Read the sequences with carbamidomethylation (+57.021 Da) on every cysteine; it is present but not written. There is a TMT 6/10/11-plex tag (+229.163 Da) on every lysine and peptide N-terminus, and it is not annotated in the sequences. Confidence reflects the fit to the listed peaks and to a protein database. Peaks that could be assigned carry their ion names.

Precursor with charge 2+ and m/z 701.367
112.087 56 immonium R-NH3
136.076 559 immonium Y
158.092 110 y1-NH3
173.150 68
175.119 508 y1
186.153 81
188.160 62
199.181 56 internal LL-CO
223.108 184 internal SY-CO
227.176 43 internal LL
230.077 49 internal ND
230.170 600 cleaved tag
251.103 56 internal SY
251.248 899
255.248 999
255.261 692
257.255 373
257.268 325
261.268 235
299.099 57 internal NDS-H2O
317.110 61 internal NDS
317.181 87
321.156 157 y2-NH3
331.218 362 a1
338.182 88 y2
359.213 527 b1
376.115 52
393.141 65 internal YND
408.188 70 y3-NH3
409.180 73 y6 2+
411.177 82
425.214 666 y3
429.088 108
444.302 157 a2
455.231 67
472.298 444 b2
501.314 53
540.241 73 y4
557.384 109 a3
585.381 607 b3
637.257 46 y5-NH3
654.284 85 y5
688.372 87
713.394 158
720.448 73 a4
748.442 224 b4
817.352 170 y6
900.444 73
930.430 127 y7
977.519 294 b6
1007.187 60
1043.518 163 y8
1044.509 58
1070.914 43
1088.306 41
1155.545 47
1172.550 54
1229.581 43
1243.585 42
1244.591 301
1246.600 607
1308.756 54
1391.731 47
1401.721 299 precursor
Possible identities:
  ELLYNDSYR 0.99
Modified residues: only the fixed ones | Calculated monoisotopic mass: 1400.7139 Da | Backbone bonds with an ion: 8 of 8 | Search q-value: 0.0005 | From protein: UDP-glucuronosyltransferase (A0A3Q2DZR8) | Taxon: Cyprinodon variegatus

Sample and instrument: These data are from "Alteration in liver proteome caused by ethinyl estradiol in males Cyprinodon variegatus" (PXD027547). Species of origin: Cyprinodon variegatus. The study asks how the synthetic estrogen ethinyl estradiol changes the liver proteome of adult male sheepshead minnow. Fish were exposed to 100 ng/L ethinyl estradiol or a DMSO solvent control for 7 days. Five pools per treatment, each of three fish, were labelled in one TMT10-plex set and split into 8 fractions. Liver proteins extracted in urea/thiourea/CHAPS by sonication, acetone precipitated, trypsin digested, TMT10-plex labelled, pooled, high-pH reversed-phase fractionated into 8 fractions; nanoLC (EASY-nLC) ESI-MS/MS on LTQ Orbitrap Elite. Protease for the digest: trypsin. The mass spectrometer was LTQ Orbitrap Elite.